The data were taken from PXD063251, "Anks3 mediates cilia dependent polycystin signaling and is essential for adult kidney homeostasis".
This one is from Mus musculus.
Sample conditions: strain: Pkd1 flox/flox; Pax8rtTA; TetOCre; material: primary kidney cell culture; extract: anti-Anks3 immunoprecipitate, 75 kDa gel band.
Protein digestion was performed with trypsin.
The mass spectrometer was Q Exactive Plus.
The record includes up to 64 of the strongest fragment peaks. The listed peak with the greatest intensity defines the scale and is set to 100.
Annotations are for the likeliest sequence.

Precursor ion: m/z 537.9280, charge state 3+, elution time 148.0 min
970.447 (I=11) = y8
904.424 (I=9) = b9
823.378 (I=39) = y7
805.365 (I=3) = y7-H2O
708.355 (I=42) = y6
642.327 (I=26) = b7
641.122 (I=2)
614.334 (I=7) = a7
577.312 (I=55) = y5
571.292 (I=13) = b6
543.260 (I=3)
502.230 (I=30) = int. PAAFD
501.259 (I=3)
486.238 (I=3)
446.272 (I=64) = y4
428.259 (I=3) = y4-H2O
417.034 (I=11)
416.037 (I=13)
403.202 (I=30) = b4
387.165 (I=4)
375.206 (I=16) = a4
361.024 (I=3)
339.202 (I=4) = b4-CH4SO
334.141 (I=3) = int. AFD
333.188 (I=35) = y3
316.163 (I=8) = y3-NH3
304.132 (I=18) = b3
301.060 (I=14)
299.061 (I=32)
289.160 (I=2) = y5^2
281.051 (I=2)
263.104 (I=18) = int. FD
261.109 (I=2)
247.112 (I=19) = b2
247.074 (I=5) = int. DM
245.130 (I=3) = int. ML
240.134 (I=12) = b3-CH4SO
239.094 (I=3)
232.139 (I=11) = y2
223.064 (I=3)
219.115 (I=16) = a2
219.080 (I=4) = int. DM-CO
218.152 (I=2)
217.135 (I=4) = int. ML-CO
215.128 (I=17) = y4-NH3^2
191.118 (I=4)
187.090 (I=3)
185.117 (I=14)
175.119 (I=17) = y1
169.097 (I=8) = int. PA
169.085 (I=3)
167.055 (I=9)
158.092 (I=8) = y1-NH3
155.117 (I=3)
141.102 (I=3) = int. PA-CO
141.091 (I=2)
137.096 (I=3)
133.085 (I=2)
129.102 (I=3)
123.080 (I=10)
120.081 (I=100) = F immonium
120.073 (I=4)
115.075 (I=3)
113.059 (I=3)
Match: M(+15.99)VGVPAAFDMMLTGR
P(correct): 0.99
Not ruled out: -
Mods: oxidation on M1
Molecular formula: C69H114N18O20S3
Calculated mass: 1610.7619 Da
Share of listed intensity explained: 80%
Cleavages seen: 12 of 14
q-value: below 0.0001
Protein: Trifunctional enzyme subunit alpha, mitochondrial (Hadha, Q8BMS1)
Precursor neutral mass: 1610.762 Da